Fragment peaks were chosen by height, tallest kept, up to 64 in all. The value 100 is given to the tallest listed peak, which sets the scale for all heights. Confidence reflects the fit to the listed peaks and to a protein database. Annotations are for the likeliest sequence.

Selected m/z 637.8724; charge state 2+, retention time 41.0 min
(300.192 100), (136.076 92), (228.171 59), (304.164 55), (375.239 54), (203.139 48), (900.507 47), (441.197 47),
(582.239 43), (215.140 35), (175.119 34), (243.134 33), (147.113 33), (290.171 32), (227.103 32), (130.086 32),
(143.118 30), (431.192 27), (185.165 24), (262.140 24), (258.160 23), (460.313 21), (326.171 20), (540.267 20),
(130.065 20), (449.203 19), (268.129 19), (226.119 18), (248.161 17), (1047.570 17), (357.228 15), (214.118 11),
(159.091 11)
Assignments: y1 +K 147.11, y2 +T 248.16, y4 +VL 460.31, y8 900.51, y9 +F 1047.57, b2 +VK 228.17, b3 +F 375.24, y1-17 130.09, b3-18 357.23, int. PEV 326.17, int. PEVD 441.20, int. PEVDV 540.27
Putative IDs:
#1 VKFPEVDVLTK - 0.99
Calculated mass: 1273.7282 Da | Matched intensity: 34% | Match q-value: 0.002 | From protein: Apolipoprotein B (APOB, A0A3Q2HRX3) | Precursor neutral mass: 1273.730 Da | Order taken from the database: V1-K2, P4-D7, V8-L9

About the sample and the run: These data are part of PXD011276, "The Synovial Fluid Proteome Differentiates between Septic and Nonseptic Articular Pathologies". In terms of species, the sample is from Equus caballus. Sample details: material: synovial fluid; health: osteoarthritis; extract: ProteoMiner low-abundance protein enrichment, on-bead tryptic digest. Protease for the digest: trypsin. Data were collected on Q Exactive.